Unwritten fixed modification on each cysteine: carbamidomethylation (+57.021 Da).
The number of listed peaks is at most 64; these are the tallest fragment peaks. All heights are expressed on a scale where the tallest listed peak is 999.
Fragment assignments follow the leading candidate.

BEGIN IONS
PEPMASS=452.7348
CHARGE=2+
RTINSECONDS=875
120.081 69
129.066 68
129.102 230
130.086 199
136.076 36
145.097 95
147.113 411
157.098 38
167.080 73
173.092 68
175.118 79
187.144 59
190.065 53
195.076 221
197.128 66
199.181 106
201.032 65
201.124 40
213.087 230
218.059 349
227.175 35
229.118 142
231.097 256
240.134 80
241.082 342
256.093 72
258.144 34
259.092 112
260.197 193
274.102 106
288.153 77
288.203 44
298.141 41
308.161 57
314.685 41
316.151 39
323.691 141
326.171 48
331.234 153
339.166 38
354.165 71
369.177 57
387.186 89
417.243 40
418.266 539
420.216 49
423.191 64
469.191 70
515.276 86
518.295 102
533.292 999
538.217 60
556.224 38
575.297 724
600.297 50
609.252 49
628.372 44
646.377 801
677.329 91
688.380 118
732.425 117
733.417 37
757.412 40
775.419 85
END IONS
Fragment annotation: 129.102 is y1-H2O+ | 130.086 is y1-NH3+ | 147.113 is y1+ | 201.124 is y4-NH3++ | 229.118 is int LD | 231.097 is a2+ | 241.082 is b2-H2O+ | 256.093 is int DSA-H2O | 258.144 is y5-H2O++ | 259.092 is b2+ | 260.197 is y2+ | 274.102 is int DSA | 298.141 is int LDS-H2O | 314.685 is y6-H2O++ | 316.151 is int LDS | 323.691 is y6++ | 331.234 is y3+ | 354.165 is b3-H2O+ | 387.186 is int LDSA | 418.266 is y4+ | 469.191 is b4-H2O+ | 533.292 is y5+ | 556.224 is b5-H2O+ | 628.372 is y6-H2O+ | 646.377 is y6+ | 757.412 is y7-H2O+ | 775.419 is y7+
First choice: EELDSALK (confidence 0.99)
Modifications: none
Formula: C38H65N9O16
Calculated mass: 903.4549 Da
Mass error: +0.1 ppm
Backbone bonds with an ion: 7 of 7
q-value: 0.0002
Observed mass: 903.455 Da
Residues whose order the peaks leave open: none

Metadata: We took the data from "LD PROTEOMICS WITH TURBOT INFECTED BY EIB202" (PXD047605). Species of origin: Scophthalmus maximus. Sample conditions: material: liver lipid droplets; time: 48 hours post-injection; treatment: PBS injection (control). Enzymatic digestion was performed using trypsin. Mass spectrometer Q Exactive HF, fragmentation HCD.